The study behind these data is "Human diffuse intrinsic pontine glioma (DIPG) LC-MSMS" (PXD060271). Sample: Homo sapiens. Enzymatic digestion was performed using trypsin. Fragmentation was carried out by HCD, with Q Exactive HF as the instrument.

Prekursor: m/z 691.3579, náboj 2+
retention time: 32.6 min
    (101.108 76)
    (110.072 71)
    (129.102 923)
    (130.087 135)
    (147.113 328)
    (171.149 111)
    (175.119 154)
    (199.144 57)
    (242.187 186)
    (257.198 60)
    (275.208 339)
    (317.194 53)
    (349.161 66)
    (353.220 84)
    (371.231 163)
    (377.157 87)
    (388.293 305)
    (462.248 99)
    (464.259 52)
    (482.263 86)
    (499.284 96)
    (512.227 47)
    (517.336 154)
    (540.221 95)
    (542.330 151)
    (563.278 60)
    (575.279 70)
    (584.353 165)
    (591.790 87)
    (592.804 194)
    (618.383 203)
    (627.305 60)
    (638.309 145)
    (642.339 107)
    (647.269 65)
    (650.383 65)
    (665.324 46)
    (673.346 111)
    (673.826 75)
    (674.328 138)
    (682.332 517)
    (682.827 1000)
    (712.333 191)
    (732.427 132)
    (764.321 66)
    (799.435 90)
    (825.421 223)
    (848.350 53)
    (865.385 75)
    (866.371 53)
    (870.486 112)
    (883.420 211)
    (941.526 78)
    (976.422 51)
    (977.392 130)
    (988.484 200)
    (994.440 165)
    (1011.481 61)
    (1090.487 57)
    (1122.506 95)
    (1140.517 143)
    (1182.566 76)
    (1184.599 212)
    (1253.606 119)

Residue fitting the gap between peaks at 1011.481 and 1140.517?
The residue mass of glutamate (E) is 129.043, which matches the gap of 129.036.

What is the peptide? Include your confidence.
KLEQC(triox)NTELKK
How sure: very likely, 90%
Could also be: none in contention

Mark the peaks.
129.102 (y1-H2O), 275.208 (y2), 147.113 (y1), 388.293 (y3), 883.420 (y7), 618.383 (y5), 242.187 (b2), 371.231 (b3), 517.336 (y4), 1140.517 (y9), 130.087 (y1-NH3), 732.427 (y6), 977.392 (b8-NH3), 1253.606 (y10), 499.284 (b4), 1122.506 (y9-H2O), 482.263 (b4-NH3), 353.220 (b3-H2O), 101.108 (a1), 764.321 (b6), 1011.481 (y8), 627.305 (y10++), 257.198 (y2-H2O), 848.350 (b7-NH3)

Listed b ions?
b2, b3, b4 and b6.